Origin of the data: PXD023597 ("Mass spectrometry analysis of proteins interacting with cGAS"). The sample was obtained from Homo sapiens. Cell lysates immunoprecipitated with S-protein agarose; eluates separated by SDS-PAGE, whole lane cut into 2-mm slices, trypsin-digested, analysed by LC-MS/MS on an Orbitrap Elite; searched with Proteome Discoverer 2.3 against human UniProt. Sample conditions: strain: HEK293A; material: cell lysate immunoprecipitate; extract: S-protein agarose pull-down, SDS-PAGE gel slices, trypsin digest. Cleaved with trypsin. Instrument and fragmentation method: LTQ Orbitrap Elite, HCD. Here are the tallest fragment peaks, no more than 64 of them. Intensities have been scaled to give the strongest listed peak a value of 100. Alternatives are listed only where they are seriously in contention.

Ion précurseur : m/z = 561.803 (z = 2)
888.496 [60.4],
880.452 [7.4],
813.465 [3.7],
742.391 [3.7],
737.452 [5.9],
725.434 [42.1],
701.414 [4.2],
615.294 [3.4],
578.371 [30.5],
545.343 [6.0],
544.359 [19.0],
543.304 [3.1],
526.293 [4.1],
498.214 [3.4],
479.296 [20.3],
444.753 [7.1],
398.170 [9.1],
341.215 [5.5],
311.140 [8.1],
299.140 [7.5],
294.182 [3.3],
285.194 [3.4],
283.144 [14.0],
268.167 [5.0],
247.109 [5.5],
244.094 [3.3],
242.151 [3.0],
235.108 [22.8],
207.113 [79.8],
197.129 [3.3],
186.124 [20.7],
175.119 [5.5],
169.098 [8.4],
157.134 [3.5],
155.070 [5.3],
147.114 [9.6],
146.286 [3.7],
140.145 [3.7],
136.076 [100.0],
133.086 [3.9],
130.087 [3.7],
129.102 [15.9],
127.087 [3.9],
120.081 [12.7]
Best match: AYYFVK(cam)FK
Assignment confidence: 90%
Modifications: carbamidomethylation on K6 | Chemical formula: C58H79N11O12 | Intensity explained: 75% | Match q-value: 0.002 | Precursor neutral mass: 1121.591 Da | Order not shown by the fragments: none
Annotation:
888.496 [60.4] = y6,
880.452 [7.4] = n/a,
813.465 [3.7] = n/a,
742.391 [3.7] = n/a,
737.452 [5.9] = n/a,
725.434 [42.1] = y5,
701.414 [4.2] = n/a,
615.294 [3.4] = n/a,
578.371 [30.5] = y4,
545.343 [6.0] = n/a,
544.359 [19.0] = n/a,
543.304 [3.1] = n/a,
526.293 [4.1] = y7^2,
498.214 [3.4] = n/a,
479.296 [20.3] = y3,
444.753 [7.1] = y6^2,
398.170 [9.1] = b3,
341.215 [5.5] = n/a,
311.140 [8.1] = internal YF,
299.140 [7.5] = n/a,
294.182 [3.3] = y2,
285.194 [3.4] = internal VK(cam),
283.144 [14.0] = internal YF-CO,
268.167 [5.0] = n/a,
247.109 [5.5] = n/a,
244.094 [3.3] = n/a,
242.151 [3.0] = n/a,
235.108 [22.8] = b2,
207.113 [79.8] = a2,
197.129 [3.3] = n/a,
186.124 [20.7] = n/a,
175.119 [5.5] = n/a,
169.098 [8.4] = n/a,
157.134 [3.5] = n/a,
155.070 [5.3] = n/a,
147.114 [9.6] = y1,
146.286 [3.7] = n/a,
140.145 [3.7] = n/a,
136.076 [100.0] = imm(Y),
133.086 [3.9] = n/a,
130.087 [3.7] = y1-NH3,
129.102 [15.9] = y1-H2O,
127.087 [3.9] = n/a,
120.081 [12.7] = imm(F)